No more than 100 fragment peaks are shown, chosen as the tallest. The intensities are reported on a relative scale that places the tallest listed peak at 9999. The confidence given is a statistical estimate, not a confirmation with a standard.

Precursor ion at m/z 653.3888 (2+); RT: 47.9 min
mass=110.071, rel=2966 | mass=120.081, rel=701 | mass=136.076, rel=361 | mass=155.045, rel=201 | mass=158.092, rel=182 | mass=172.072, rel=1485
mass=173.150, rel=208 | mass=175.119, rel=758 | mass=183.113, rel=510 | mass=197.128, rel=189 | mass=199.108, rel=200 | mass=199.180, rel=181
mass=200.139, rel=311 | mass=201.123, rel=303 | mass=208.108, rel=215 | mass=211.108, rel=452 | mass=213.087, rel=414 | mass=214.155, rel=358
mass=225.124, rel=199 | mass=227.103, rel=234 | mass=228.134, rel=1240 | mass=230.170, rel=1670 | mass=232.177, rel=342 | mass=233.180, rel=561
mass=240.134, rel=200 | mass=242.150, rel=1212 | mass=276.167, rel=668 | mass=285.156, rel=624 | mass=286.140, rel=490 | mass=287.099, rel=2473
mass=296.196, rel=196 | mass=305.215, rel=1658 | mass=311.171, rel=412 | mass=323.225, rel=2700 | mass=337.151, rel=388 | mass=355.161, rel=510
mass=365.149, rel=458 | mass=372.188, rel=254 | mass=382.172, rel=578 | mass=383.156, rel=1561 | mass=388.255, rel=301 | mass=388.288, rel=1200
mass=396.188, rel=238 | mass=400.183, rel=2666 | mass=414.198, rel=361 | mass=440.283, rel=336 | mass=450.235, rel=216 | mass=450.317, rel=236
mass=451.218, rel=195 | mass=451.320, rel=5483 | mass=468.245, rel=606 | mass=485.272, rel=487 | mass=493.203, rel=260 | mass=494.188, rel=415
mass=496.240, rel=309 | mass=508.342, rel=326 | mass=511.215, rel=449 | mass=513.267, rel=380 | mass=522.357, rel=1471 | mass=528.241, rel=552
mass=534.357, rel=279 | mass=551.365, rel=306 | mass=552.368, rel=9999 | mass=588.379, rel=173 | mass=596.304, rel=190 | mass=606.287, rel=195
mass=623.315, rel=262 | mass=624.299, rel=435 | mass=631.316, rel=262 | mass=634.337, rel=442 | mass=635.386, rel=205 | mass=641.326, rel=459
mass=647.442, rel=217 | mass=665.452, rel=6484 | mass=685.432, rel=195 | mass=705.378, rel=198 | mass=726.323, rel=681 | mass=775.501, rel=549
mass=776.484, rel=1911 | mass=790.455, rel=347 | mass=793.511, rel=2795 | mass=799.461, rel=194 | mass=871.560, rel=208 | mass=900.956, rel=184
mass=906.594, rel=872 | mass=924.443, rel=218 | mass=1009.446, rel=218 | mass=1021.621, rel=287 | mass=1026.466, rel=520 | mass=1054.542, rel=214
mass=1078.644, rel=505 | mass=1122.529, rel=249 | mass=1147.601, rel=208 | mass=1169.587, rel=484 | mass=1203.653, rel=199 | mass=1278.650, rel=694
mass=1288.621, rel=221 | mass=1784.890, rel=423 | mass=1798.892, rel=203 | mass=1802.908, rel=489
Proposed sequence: INGDLQITK(+304.21)
Certainty: high
Close rivals: none
Modifications: a TMTpro tag on K9
Elemental formula: C51[13C]7H101N13[15N]2O18
Calculated mass: 1304.7625 Da
Matched intensity: 61%
Backbone bonds with an ion: 7 of 8
From protein: Galectin (Lgalsl, B4F7A3)
Position in protein: 334-342
Organism: Rattus norvegicus
Neutral mass: 1304.763 Da
Explained peaks:
| m/z | ion |
|---|---|
| 172.072 | int NG |
| 200.139 | a2 |
| 211.108 | b2-17 |
| 214.155 | int LQ-28 |
| 228.134 | b2 |
| 242.150 | int LQ |
| 285.156 | b3 |
| 286.140 | int GDL |
| 287.099 | int NGD |
| 305.215 | whole tag |
| 372.188 | a4 |
| 382.172 | b4-18 |
| 383.156 | b4-17 |
| 388.255 | y4-18^2+ |
| 400.183 | b4 |
| 414.198 | int GDLQ |
| 451.320 | y1 |
| 485.272 | a5 |
| 496.240 | b5-17 |
| 513.267 | b5 |
| 534.357 | y2-18 |
| 552.368 | y2 |
| 623.315 | b6-18 |
| 624.299 | b6-17 |
| 641.326 | b6 |
| 647.442 | y3-18 |
| 665.452 | y3 |
| 775.501 | y4-18 |
| 776.484 | y4-17 |
| 793.511 | y4 |
| 906.594 | y5 |
| 1021.621 | y6 |
| 1078.644 | y7 |

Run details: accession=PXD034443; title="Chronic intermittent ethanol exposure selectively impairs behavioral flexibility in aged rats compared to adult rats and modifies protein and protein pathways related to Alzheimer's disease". Sample from Rattus norvegicus. The sample: material: hippocampus; time: young adult (8 weeks old at start); tmt mix: ethanol gavage and water gavage rats; fraction: 21. Digestion was done with trypsin. The instrument was Q Exactive HF.